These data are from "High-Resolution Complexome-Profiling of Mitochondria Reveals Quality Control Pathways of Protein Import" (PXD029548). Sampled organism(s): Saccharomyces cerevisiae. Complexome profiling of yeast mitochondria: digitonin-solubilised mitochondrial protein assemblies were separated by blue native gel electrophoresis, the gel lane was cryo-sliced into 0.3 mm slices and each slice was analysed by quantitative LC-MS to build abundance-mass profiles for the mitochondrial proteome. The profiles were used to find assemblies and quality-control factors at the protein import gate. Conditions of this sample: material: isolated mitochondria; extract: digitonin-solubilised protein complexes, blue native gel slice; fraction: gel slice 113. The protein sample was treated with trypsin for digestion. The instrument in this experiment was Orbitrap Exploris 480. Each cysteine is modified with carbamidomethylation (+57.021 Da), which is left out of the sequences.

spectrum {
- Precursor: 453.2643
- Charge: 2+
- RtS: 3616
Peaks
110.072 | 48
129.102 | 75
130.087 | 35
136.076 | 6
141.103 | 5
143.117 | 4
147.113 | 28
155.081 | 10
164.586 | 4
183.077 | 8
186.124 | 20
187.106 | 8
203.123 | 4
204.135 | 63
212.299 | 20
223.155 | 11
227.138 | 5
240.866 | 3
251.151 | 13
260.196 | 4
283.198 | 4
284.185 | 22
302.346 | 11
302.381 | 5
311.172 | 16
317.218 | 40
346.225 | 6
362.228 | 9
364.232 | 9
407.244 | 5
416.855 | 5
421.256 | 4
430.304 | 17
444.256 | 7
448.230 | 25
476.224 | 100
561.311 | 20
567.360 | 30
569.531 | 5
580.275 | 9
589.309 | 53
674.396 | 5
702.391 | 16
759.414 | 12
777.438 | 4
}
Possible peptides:
  (-17.03)-QAGVHILGK	very high, 99%
Modified residues: cyclisation to pyroglutamate on the N-terminus
Elemental formula: C41H68N12O11
Mass error: +1.1 ppm
Protein: Glutamyl-tRNA(Gln) amidotransferase subunit A, mitochondrial (HER2, Q03557)
Protein's organism: Saccharomyces cerevisiae
Precursor neutral mass: 904.514 Da
Order not fixed by the main ion series: Q1-A2, G3-V4
Annotated peaks:
- 147.113: y1 +K
- 204.135: y2 +G
- 317.218: y3 +L
- 430.304: y4 +I
- 567.360: y5 +H
- 284.185: y5²⁺
- 362.228: y7²⁺ +GV
- 183.077: b2 +(-17.03)-QA
- 476.224: b5 +GVH
- 589.309: b6 +I
- 702.391: b7 +L
- 759.414: b8 +G
- 129.102: y1-H2O
- 130.087: y1-NH3
- 186.124: y2-H2O
- 187.106: y2-NH3
- 155.081: a2
- 448.230: a5
- 561.311: a6
- 674.396: a7
- 444.256: p-H2O²⁺
- 223.155: int(HI-CO)
- 251.151: int(HI)
- 364.232: int(HIL)
- 421.256: int(HILG)
- 110.072: H immonium